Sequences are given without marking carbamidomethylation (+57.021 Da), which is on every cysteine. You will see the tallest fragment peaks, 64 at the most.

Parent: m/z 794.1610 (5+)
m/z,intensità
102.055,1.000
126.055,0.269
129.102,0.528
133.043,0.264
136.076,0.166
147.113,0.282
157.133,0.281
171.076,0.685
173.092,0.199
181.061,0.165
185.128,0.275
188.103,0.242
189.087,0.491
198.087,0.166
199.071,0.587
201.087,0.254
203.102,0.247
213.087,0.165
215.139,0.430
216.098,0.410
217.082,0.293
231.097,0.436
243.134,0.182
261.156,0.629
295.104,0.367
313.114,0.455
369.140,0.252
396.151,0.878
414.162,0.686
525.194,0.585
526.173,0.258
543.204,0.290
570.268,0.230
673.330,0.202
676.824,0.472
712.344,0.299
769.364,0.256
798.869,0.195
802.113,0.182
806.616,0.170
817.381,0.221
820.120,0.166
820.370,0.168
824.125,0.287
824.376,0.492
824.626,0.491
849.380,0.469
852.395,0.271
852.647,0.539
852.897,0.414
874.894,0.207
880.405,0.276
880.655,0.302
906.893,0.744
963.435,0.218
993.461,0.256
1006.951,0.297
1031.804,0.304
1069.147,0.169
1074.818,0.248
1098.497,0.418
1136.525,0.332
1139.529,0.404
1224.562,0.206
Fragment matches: 147.113 [y1 +K]; 261.156 [y2 +N]; 673.330 [y5 +PWE]; 1139.529 [y8 +YM[Oxidation]R]; 570.268 [y8++]; 676.824 [y10++ +NV]; 712.344 [y11++ +A]; 769.364 [y12++ +N]; 849.380 [y13++ +C]; 906.893 [y14++ +D]; 963.435 [y15++ +L]; 1006.951 [y16++ +S]; 1224.562 [y20++]; 993.461 [y24+++]; 1031.804 [y25+++ +D]; 1074.818 [y26+++ +E]; 1098.497 [y27+++ +A]; 217.082 [b2 +ES]; 129.102 [y1-H2O]; 817.381 [y13-CH4SO++]; 874.894 [y14-CH4SO++]; 199.071 [b2-H2O]; 313.114 [b3-H2O]; 414.162 [b4-H2O]; 543.204 [b5-H2O]; 102.055 [a1]; 189.087 [a2]; 157.133 [int(LA-CO)]; 173.092 [int(AE-CO)]; 185.128 [int(LA)]; 188.103 [int(NT-CO)]; 198.087 [int(NT-H2O)]; 201.087 [int(AE)]; 203.102 [int(TE-CO)]; 213.087 [int(TE-H2O)]; 215.139 [int(EL-CO)]; 216.098 [int(NT)]; 231.097 [int(TE)]; 243.134 [int(EL)]; 133.043 [immonium C(cam)]; 136.076 [immonium Y]
Possible identities:
#1 ESNTELAEDCEIKHLGQSLDCNANVYM[Oxidation]RPWENK (high)
Modified residues: oxidation on M27
Formula: C165H256N48O60S3
Error: +1.7 ppm
Share of listed intensity explained: 65%
Backbone bonds with an ion: 17 of 32
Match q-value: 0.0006

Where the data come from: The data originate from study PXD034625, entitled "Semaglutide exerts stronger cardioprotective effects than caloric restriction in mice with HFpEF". The sample was sourced from Mus musculus. The sample: material: blood plasma. Peptides were generated by digestion with trypsin. The data were collected using HCD fragmentation.